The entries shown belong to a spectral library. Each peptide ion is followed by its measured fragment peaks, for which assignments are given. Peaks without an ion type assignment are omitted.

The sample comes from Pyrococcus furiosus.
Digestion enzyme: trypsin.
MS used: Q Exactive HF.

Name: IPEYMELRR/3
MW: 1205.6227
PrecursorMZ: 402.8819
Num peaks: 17
136.076 14 imm(Y)
175.119 56 y1
183.150 8 a2
199.108 43 internal PE-CO
222.656 40 y3++
227.103 45 internal PE
352.697 12 y5++
365.187 39 y8+++
390.166 17 internal PEY
427.277 8 y3-NH3
434.229 89 y6++
489.744 26 y7-H2O++
498.750 90 y7++
547.276 100 y8++
556.320 11 y4-NH3
687.362 12 y5-NH3
850.428 13 y6-NH3
Posterior probability: 99%

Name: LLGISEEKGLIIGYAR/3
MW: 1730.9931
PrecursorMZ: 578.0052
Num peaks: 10
175.120 15 y1
199.181 100 a2
227.174 18 b2
284.199 14 b3
466.238 79 y4
668.366 25 y12++
692.408 21 y6
753.411 18 y14++
862.512 62 y8
990.606 13 y9
Posterior probability: 99%

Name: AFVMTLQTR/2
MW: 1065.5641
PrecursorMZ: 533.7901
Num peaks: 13
120.081 83 imm(F)
175.119 13 y1
187.144 18 internal TL-CO
191.118 100 a2
215.138 8 internal TL
219.113 84 b2
318.182 8 b3
404.228 8 y3
517.310 15 y4
618.354 69 y5
731.376 8 y6-H2O
749.402 67 y6
848.455 42 y7
Posterior probability: 99%